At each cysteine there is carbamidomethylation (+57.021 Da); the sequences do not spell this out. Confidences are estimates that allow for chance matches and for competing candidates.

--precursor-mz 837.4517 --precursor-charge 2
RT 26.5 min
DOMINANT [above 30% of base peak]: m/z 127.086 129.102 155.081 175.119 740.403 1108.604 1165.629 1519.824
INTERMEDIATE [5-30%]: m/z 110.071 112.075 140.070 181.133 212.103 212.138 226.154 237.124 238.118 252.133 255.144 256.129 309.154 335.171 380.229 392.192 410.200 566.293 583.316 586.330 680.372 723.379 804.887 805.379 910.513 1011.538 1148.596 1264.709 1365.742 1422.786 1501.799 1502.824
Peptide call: GPPGTVGPTGLPGPKGER (0.99)
Molecular formula: C73H120N22O23
Theoretical neutral mass: 1672.8897 Da
Error: -0.5 ppm
What each peak is:
- a2, 127.09
- b2, 155.08
- y1, 175.12
- int. PK, 226.15
- int. PGT-H2O, 238.12
- b3, 252.13
- int. PGT, 256.13
- b4, 309.15
- int. PGPK, 380.23
- b5-H2O, 392.19
- b5, 410.20
- b7, 566.29
- y12²⁺, 583.32
- y5, 586.33
- y7-NH3, 723.38
- y7, 740.40
- y9, 910.51
- y11, 1108.60
- y12-NH3, 1148.60
- y12, 1165.63
- y13, 1264.71
- y14, 1365.74
- y15, 1422.79
- y16-H2O, 1501.80
- y16, 1519.82

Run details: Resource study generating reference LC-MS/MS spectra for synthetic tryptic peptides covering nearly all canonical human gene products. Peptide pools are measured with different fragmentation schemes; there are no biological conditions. Experimental condition: run type: standard. Peptides were fragmented with HCD. Material: synthetic peptides.